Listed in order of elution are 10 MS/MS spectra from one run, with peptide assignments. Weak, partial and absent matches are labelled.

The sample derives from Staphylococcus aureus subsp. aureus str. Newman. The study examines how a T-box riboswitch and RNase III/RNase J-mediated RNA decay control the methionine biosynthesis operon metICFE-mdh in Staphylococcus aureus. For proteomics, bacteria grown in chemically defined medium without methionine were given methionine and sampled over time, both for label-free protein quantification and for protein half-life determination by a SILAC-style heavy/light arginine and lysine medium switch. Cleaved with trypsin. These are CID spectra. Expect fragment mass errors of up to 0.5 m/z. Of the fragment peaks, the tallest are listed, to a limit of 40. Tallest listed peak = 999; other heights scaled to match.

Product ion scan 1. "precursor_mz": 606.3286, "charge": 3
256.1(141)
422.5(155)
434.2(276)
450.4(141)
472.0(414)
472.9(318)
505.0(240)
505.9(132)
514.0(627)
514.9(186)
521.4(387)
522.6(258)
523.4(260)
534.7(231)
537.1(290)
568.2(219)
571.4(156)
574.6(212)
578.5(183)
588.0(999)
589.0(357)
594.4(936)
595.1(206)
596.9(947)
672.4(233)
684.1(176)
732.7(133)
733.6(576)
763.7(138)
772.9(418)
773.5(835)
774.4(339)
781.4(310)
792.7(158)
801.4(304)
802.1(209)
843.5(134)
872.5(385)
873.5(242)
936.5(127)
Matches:
  NTK[Label:13C(6)15N(2)]VENDK[Label:13C(6)15N(2)]VTTSVETK[Label:13C(6)15N(2)] (99%)
Mass error: -0.0 ppm | Bond coverage: 9 of 15
Peak labels:
773.5 y7
514.0 b9-H2O²⁺
733.6 y13²⁺
521.4 b14³⁺
872.5 y8
774.4 y7 iso1
781.4 b14²⁺
801.4 y14²⁺
434.2 b4-NH3
873.5 y8 iso1
505.0 y9²⁺
672.4 y6
684.1 y12²⁺
571.4 y5
256.1 y2

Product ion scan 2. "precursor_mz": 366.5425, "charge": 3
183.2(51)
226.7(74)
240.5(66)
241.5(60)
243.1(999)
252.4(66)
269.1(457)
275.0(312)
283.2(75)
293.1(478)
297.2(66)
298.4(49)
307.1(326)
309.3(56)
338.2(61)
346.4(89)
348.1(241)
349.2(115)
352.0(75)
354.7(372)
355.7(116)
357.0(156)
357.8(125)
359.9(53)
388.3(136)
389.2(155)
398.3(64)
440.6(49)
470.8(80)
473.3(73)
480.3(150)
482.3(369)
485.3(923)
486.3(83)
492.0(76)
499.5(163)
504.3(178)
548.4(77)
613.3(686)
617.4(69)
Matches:
  [Delta:H(2)C(2)]-LREGMPIGAK (70%)
  other (30%)
Peak labels:
243.1 y5²⁺
485.3 y5
613.3 b5
482.3 b4
307.1 b5²⁺
275.0 y3
388.3 y4
486.3 y5 iso1
470.8 y9-H2O²⁺

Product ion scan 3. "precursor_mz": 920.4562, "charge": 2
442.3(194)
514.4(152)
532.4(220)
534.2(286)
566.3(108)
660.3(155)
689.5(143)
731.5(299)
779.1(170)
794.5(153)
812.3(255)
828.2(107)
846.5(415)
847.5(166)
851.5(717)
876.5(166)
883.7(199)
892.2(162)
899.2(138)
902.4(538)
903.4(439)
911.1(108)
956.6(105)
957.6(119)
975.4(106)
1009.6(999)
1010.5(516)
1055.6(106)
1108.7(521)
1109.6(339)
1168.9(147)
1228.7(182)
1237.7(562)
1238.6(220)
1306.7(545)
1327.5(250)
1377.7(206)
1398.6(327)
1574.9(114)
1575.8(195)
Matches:
  [Delta:H(2)C(2)]-SSYVAPYYGQNAAPVAR (35%)
  other (65%)
Peak labels:
1306.7 y12
1398.6 b13
534.2 b5
1377.7 y13
883.7 y9
442.3 y4
794.5 b7
689.5 y13²⁺
957.6 b8

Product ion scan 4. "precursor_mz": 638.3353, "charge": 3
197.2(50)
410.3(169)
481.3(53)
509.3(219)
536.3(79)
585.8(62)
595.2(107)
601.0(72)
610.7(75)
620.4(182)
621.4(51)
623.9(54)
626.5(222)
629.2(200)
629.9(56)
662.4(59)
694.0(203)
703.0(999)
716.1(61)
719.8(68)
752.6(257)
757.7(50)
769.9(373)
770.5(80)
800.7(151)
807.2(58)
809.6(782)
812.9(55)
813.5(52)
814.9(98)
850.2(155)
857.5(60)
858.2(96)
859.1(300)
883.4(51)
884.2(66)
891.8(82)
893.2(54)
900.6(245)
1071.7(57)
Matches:
  [Delta:H(2)C(2)]-LGVNVFSVSTDTHFVHK (75%)
  other (25%)
Peak labels:
703.0 y12²⁺
809.6 y14²⁺
859.1 y15²⁺
752.6 y13²⁺
509.3 b5
694.0 y12-H2O²⁺
629.2 y11²⁺
620.4 y11-H2O²⁺
410.3 b4
800.7 y14-H2O²⁺ or y14-NH3²⁺
536.3 y9²⁺
884.2 b16²⁺
585.8 y10²⁺
1071.7 y9
623.9 b12²⁺
481.3 a5
883.4 y7
197.2 b2

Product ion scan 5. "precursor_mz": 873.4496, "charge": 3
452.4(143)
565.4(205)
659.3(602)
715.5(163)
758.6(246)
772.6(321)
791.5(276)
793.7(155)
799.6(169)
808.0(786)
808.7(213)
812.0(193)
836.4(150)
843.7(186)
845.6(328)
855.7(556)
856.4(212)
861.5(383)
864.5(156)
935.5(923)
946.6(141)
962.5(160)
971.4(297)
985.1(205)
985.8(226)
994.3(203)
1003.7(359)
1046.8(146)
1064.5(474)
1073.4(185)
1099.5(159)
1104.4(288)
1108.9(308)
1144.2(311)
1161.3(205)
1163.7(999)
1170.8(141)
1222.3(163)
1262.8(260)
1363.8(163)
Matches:
  GFVVEVDGEKQQLNAGTSVWAAGVR selected as M+1 (90%)
Bond coverage: 12 of 24
Peak labels:
1163.7 b23-H2O²⁺
808.0 b15²⁺
659.3 y6
1003.7 y10
845.6 y8
772.6 b14²⁺
1144.2 b22²⁺
1108.9 b21²⁺
971.4 b19-H2O²⁺
758.6 y7
985.1 y19-H2O²⁺
994.3 y19²⁺
843.7 y16²⁺
1073.4 b20²⁺
715.5 y14²⁺ or b13²⁺
1222.3 b24²⁺
836.4 b16²⁺
946.6 y9
1170.8 b11-H2O or y12-H2O

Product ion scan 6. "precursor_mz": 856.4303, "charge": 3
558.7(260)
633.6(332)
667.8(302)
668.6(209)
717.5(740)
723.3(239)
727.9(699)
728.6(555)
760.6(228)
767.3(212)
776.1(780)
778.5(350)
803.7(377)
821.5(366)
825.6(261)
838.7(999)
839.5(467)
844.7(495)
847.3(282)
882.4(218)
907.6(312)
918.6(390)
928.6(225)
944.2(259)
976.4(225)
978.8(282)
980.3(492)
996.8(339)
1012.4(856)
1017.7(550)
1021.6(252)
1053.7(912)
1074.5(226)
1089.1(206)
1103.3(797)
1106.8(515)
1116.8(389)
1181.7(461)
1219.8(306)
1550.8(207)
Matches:
  [Carbamidomethyl]-DLSNAGAHVVDESVVVDNNIVTSR (20%)
  DLSNAGAH[Carbamidomethyl]VVDESVVVDNNIVTSR (5%)
  other (75%)
The site of the modification is ambiguous.
Peak labels, assuming the first:
1053.7 b20²⁺
1103.3 b21²⁺
776.1 b15²⁺
1017.7 y9
918.6 y8
1116.8 y10
803.7 y7
996.8 b19²⁺ or y19-H2O²⁺
633.6 b12²⁺
825.6 b16²⁺
1021.6 b10
767.3 b15-H2O²⁺
1550.8 b15
1089.1 y21-H2O²⁺

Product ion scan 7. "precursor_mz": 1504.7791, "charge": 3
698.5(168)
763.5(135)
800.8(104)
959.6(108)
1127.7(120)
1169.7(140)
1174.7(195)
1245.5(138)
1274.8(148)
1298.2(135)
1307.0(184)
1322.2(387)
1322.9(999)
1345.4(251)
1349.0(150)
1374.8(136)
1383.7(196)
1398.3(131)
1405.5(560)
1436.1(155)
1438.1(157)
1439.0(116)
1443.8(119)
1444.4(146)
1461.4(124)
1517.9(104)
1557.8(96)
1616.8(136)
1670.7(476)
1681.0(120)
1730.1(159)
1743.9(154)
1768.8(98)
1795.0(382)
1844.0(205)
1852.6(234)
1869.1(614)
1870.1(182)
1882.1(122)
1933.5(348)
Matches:
  ISVPIHYDTFPLIEQDPQQFKDAVNVGDVQILKPGESVQF selected as M+1 (25%)
  ISVPIHYDTFPLIEQDPQQFKDAVNVGDVQ[Deamidated]ILKPGESVQF (10%)
  other (65%)
Peak labels, assuming the first:
1869.1 b16
1322.2 y24²⁺
1383.7 b12
1307.0 b22²⁺
1870.1 b16 iso1
1730.1 y16
1438.1 y38³⁺
1245.5 y11
763.5 y7
1882.1 y18-H2O
1443.8 y26²⁺
1517.9 b27-H2O²⁺

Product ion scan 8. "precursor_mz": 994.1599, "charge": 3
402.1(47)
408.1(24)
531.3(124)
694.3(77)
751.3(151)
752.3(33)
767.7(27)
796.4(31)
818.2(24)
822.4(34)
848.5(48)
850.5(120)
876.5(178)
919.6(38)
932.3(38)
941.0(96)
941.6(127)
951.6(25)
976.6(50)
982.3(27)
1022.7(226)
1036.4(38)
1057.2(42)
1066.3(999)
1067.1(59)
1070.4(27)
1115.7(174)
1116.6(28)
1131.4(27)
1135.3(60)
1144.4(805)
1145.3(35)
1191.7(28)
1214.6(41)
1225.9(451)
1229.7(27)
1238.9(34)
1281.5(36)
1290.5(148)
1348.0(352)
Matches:
  [Delta:H(2)C(2)]-FLDEYGVSYEPIDIVQHTPTINEFK (90%)
Mass error: +1.2 ppm | Bond coverage: 10 of 24
Peak labels:
1066.3 y18²⁺
1144.4 y20²⁺
1225.9 y21²⁺
1348.0 y23²⁺
1022.7 y17²⁺
876.5 y15²⁺
1115.7 y19²⁺ or b19²⁺
751.3 b6 or y6
1290.5 y22²⁺
531.3 b4
850.5 b7
941.0 y16²⁺
694.3 b5
848.5 y7
402.1 b3
1057.2 y18-H2O²⁺
1214.6 y10
822.4 a7
1229.7 b10

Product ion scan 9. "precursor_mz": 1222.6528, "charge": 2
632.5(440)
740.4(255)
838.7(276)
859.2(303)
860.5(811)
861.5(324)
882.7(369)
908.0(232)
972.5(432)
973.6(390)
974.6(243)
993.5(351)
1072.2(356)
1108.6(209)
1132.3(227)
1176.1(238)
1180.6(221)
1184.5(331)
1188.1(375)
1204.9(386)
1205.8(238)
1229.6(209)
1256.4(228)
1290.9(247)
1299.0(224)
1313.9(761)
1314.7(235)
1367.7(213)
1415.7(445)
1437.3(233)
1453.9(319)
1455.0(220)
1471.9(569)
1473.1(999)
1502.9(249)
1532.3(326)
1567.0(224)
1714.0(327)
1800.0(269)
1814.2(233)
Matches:
  [Delta:H(2)C(2)]-DYVDIVEIGTPIIYNEGLPAVK (40%)
  other (60%)
Peak labels:
860.5 b7
1313.9 y12
1471.9 y14
632.5 b5
1714.0 y16
861.5 b7 iso1
1314.7 y12 iso1
1567.0 y15-H2O

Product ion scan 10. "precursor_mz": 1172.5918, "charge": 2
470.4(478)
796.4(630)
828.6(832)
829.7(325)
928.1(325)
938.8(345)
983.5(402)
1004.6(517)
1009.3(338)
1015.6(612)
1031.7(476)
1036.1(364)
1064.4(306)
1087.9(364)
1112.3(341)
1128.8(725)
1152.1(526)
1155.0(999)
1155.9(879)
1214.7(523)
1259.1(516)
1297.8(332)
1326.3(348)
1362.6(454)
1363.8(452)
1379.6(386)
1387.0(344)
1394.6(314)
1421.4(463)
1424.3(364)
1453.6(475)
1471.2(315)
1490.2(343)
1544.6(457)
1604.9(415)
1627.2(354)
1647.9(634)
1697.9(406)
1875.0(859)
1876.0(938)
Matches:
  [Delta:H(2)C(2)]-VLVITEDWC[Carbamidomethyl]GDAMMNLPILK (40%)
  other (60%)
Peak labels:
1876.0 b16 iso1
1875.0 b16
828.6 y7
1647.9 b14
796.4 b7
470.4 y4
1362.6 y12
829.7 y7 iso1